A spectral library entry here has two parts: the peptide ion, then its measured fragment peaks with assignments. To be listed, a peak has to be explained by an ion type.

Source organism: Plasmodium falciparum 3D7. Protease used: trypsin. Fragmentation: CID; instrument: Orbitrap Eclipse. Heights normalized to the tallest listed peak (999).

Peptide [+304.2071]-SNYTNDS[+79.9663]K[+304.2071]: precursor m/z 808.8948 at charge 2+
305.21 78 intact tag
392.25 131 b1
451.32 470 y1
506.29 156 b2
520.34 512 y2-H3PO4
618.32 353 y2
635.37 223 y3-H3PO4
641.36 118 a3
669.35 321 b3
770.41 286 b4
799.89 273 precursor-H2O²⁺
850.46 219 y5-H3PO4
884.44 181 b5
948.44 76 y5
981.46 90 b6-H2O
982.45 68 b6-NH3
999.47 999 b6
1013.52 141 y6-H3PO4
1068.49 389 b7-H3PO4
1127.57 164 y7-H3PO4
Match probability: 0.99

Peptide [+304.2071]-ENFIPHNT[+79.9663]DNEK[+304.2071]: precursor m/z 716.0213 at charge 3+
235.12 28 internal PH
434.26 45 b1
451.32 171 y1
503.76 30 y6-H3PO4²⁺
521.79 76 b6²⁺
548.30 37 b2
578.81 119 b7²⁺
580.36 71 y2
620.33 182 b8-H3PO4²⁺
620.82 390 y8-H3PO4²⁺
645.20 48 internal PHNT[+79.9663]D
660.80 62 b8-NH3²⁺
661.29 125 y8-NH3²⁺
669.31 58 b8²⁺
669.81 675 y8²⁺
694.41 197 y3
695.37 227 b3
780.46 71 a4
783.85 37 b10²⁺
791.43 30 b4-NH3
799.38 35 b11-H3PO4²⁺
808.45 999 b4
848.37 83 b11²⁺
892.47 106 y5-H3PO4
1006.52 94 y6-H3PO4
1042.57 56 b6
1104.49 46 y6
1240.63 44 y8-H3PO4
1338.60 33 y8
Match probability: 0.99

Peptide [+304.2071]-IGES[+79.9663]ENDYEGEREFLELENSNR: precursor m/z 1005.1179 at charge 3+
418.30 129 b1
490.24 127 y4
604.37 50 b3
673.38 74 b4-H3PO4
695.35 48 y11-NH3²⁺
703.86 114 y11²⁺
704.36 121 y11²⁺ iso1
732.36 176 y6
796.89 251 y13²⁺
797.39 329 y13²⁺ iso1
802.43 60 b5-H3PO4
861.41 77 y7
934.43 132 y15-NH3²⁺
942.94 487 y15²⁺
943.44 999 y15²⁺ iso1
957.46 66 y8-NH3
1031.50 375 b7-H3PO4
1057.47 53 y17²⁺
1092.51 70 b16-H3PO4²⁺
1121.56 71 y9
1129.48 71 b7
1249.55 58 y21-H3PO4²⁺
1323.61 91 b9-H3PO4
1324.61 101 b9-H3PO4 iso1
1421.59 57 b9
Match probability: 0.99